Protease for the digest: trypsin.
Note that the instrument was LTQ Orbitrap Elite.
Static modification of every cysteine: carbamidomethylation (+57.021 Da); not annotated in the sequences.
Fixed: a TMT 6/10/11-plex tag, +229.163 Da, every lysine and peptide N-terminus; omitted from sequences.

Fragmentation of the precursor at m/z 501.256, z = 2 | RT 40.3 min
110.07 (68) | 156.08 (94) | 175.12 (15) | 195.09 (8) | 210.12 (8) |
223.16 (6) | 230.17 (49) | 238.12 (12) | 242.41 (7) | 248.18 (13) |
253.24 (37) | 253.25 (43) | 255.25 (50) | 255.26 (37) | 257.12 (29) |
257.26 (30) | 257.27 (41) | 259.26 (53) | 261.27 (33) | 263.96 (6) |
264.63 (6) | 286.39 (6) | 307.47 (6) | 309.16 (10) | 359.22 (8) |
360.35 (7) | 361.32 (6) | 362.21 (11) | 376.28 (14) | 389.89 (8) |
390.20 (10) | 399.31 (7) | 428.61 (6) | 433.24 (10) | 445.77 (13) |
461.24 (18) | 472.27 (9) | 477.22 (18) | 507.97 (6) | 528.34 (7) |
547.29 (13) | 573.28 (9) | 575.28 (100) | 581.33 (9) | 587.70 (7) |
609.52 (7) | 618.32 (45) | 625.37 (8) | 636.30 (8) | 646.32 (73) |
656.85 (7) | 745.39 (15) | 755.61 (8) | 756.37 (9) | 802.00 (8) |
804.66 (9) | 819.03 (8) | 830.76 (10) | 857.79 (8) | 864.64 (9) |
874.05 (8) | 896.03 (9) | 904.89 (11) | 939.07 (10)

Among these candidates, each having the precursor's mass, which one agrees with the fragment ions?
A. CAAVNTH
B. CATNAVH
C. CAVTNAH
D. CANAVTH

CANAVTH, candidate D.

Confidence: secure, 98%
Marked peaks: 110.07 -> imm(H) | 156.08 -> y1 | 230.17 -> tag ion | 257.12 -> y2 | 362.21 -> a1 | 390.20 -> b1 | 433.24 -> a2 | 461.24 -> b2 | 547.29 -> a3 | 575.28 -> b3 | 618.32 -> a4 | 646.32 -> b4 | 745.39 -> b5